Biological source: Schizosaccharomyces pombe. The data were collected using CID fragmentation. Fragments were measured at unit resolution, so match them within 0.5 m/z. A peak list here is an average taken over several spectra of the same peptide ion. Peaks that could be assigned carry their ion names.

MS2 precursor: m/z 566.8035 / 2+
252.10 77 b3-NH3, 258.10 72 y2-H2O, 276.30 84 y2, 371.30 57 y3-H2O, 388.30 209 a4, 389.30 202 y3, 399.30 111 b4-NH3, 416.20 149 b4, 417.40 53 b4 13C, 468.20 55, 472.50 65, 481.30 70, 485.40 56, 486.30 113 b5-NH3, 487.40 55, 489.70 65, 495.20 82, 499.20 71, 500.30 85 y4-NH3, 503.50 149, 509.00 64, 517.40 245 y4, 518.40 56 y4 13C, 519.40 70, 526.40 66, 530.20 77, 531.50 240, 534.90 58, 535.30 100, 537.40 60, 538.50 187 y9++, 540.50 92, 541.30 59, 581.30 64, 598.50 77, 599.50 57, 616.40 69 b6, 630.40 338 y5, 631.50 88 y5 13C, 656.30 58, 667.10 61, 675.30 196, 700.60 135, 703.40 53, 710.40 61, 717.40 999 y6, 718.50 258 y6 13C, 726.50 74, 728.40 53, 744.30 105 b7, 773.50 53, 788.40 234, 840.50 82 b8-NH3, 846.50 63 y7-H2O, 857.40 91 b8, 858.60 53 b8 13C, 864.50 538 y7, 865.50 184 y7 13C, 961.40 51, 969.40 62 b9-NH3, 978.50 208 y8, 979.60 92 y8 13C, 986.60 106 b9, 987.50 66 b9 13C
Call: GPNFSLQIEK [0.99]
Modifications: none | Molecular formula: C51H81N13O16 | Protein's organism: Schizosaccharomyces pombe | Residues whose order the peaks leave open: none